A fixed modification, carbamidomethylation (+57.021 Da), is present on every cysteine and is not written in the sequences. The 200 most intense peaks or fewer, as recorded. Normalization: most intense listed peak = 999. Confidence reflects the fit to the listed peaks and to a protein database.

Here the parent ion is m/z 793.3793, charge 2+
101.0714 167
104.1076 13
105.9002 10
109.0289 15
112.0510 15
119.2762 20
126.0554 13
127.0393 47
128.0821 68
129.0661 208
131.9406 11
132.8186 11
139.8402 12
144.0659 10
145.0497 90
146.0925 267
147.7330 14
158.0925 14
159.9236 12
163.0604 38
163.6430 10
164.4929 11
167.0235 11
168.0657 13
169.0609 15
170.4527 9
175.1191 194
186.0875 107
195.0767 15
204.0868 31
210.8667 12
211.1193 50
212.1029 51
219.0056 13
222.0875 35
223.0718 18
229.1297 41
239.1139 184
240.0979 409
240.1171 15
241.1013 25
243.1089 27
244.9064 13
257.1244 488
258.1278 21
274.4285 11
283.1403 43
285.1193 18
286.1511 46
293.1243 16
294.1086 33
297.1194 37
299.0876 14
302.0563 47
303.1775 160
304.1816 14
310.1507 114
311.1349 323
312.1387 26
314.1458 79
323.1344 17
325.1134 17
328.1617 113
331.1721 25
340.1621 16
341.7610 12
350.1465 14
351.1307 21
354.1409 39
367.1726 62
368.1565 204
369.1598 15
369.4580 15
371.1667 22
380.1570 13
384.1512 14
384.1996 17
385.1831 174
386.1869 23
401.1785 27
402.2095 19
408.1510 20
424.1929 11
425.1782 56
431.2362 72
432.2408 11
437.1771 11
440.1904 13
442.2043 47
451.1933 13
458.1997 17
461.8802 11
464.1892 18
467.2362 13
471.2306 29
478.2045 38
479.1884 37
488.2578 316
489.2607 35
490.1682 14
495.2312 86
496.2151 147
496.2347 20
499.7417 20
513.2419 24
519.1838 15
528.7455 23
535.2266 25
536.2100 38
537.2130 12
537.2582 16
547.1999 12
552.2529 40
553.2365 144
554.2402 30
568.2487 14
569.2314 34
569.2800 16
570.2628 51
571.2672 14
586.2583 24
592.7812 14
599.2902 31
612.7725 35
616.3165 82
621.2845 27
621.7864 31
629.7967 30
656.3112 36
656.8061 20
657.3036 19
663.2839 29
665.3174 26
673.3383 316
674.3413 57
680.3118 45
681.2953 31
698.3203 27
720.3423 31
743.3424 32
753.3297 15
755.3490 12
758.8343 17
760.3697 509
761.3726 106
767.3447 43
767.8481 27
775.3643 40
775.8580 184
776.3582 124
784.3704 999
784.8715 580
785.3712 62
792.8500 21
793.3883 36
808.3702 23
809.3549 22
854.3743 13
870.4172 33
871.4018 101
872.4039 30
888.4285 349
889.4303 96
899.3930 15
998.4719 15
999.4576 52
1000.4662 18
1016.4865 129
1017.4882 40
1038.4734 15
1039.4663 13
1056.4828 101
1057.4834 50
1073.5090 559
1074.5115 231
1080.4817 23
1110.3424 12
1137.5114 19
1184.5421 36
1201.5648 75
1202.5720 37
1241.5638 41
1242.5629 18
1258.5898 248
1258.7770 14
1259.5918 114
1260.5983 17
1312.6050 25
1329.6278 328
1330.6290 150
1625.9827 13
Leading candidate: QQAGQGQQSGQGQQR
Probability correct: 0.99
Alternatives: none
Formula: C60H100N26O25
Calculated monoisotopic mass: 1584.7353 Da
Order taken from the database: none
Peak annotations:
y(1): 175.12
y(2): 303.18
y(3): 431.24
y(4): 488.26
y(5): 616.32
y(6): 673.34
y(7): 760.37
y(8): 888.43
y(9): 1016.49
y(10): 1073.51
y(10)^2+: 537.26
y(11): 1201.56
y(12): 1258.59
y(12)^2+: 629.80
y(13): 1329.63
y(13)^2+: 665.32
b(2): 257.12
b(3): 328.16
b(4): 385.18
b(5): 513.24
b(6): 570.26
b(7): 698.32
y(1)-NH3: 158.09
y(2)-NH3: 286.15
y(4)-NH3: 471.23
y(5)-NH3: 599.29
y(6)-NH3: 656.31
y(7)-NH3: 743.34
y(8)-H2O: 870.42
y(8)-NH3: 871.40
y(9)-H2O: 998.47
y(9)-NH3: 999.46
y(9)-H2O^2+: 499.74
y(10)-NH3: 1056.48
y(10)-NH3^2+: 528.75
y(11)-NH3: 1184.54
y(12)-NH3: 1241.56
y(12)-NH3^2+: 621.28
y(13)-NH3: 1312.61
y(14)-H2O^2+: 720.34
b(2)-H2O: 239.11
b(2)-NH3: 240.10
b(3)-H2O: 310.15
b(3)-NH3: 311.13
b(4)-H2O: 367.17
b(4)-NH3: 368.16
b(5)-H2O: 495.23
b(5)-NH3: 496.22
b(6)-H2O: 552.25
b(6)-NH3: 553.24
b(7)-H2O: 680.31
b(7)-NH3: 681.30
b(8)-H2O: 808.37
b(8)-NH3: 809.35
b(11)-H2O: 1080.48
b(12)-H2O: 1137.51
a(1): 101.07
a(2): 229.13
p-H2O^2+: 784.37
internal AG: 129.07
internal GQ: 186.09
internal GQG: 243.11
internal QGQ: 314.15
internal GQGQ: 371.17
internal GQQS: 401.18
internal QGQQ: 442.20
b(2)-H2O isotope: 240.12
b(2)-NH3 isotope: 241.10
b(2) isotope: 258.13
y(2) isotope: 304.18
b(3)-NH3 isotope: 312.14
b(4)-NH3 isotope: 369.16
b(4) isotope: 386.19
y(3) isotope: 432.24
y(4) isotope: 489.26
b(5)-H2O isotope: 496.23
b(6)-NH3 isotope: 554.24
b(6) isotope: 571.27
y(12)-NH3^2+ isotope: 621.79
y(6) isotope: 674.34
y(7) isotope: 761.37
p-H2O^2+ isotope: 784.87
p-H2O^2+ 2nd isotope: 785.37
y(8)-NH3 isotope: 872.40
y(8) isotope: 889.43
y(9)-NH3 isotope: 1000.47
y(9) isotope: 1017.49
y(10)-NH3 isotope: 1057.48
y(10) isotope: 1074.51
y(11) isotope: 1202.57
y(12)-NH3 isotope: 1242.56
y(12) isotope: 1259.59
y(12) 2nd isotope: 1260.60
y(13) isotope: 1330.63

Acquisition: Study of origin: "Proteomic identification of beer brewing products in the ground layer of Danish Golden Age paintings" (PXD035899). Sample conditions: material: painting ground layer (canvas). enzyme=trypsin. MS2 spectra: HCD, acquired on Q Exactive HF.